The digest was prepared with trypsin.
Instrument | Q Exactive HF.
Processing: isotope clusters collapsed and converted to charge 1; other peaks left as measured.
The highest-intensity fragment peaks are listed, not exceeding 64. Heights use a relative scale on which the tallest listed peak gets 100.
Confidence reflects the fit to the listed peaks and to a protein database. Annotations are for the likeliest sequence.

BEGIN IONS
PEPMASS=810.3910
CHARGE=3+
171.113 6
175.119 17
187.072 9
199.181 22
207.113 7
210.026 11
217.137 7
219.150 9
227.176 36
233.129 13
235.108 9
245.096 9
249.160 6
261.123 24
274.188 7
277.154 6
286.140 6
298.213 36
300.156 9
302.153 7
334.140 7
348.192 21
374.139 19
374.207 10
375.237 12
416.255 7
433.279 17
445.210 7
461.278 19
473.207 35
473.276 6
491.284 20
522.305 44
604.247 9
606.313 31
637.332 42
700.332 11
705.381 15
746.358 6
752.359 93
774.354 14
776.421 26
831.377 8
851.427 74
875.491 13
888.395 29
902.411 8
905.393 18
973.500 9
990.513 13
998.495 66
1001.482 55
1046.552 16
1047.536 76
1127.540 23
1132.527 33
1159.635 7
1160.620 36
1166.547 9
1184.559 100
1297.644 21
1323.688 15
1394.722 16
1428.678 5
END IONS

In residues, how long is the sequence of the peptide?
It has 22 residues.

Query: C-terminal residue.
Residue: arginine (R).

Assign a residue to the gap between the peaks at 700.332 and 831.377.
The gap is 131.045, which matches methionine (M), residue mass 131.040.

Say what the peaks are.
175.12,y(1)
274.19,y(2)
375.24,y(3)
522.31,y(4)
637.33,y(5)
752.36,y(6)
851.43,y(7)
998.50,y(8)
1127.54,y(9)
1184.56,y(10)
1297.64,y(11)
1428.68,y(12)
700.33,b(7)
831.38,b(8)
888.40,b(9)
1001.48,b(10)
1132.53,b(11)
1166.55,y(10)-H2O
171.11,internal GL
187.07,internal GE
245.10,internal PM[Oxidation]
300.16,internal LGE
302.15,internal MGL
334.14,internal GEF
348.19,internal FTV
374.14,internal PM[Oxidation]E
473.21,internal VPM[Oxidation]E
604.25,internal PM[Oxidation]EVM

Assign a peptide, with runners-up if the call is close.
1) AGVPM[Oxidation]EVMGLMLGEFVDDFTVR, probable
2) AGVPMEVM[Oxidation]GLMLGEFVDDFTVR, unlikely

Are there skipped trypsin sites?
Zero missed sites.